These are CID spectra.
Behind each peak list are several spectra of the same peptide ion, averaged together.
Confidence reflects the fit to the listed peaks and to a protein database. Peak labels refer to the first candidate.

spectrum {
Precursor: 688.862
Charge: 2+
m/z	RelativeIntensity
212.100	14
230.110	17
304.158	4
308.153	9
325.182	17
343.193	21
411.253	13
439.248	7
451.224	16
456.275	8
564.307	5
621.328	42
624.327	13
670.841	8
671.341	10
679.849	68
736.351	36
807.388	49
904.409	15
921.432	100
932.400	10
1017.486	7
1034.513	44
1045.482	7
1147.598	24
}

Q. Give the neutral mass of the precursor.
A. With 1.00728 as the proton mass, (m/z − 1.00728) × 2 = 1375.709 Da.

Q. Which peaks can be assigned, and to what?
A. 304.158 y2; 451.224 y3; 564.307 y4; 621.328 y5; 736.351 y6; 807.388 y7; 921.432 y8; 1034.513 y9; 1147.598 y10; 230.110 b2; 343.193 b3; 456.275 b4; 904.409 y8-NH3; 1017.486 y9-NH3; 212.100 b2-H2O; 325.182 b3-H2O; 439.248 b4-NH3; 624.327 b6-NH3; 679.849 parent-H2O(2+)

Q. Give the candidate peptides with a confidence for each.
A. QTLINADGIFER (firm)

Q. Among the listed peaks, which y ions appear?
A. y2, y3, y4, y5, y6, y7, y8, y9 and y10.

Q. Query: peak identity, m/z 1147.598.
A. m/z 1147.598 is y10: the last 10 residues (LINADGIFER), charge 1+.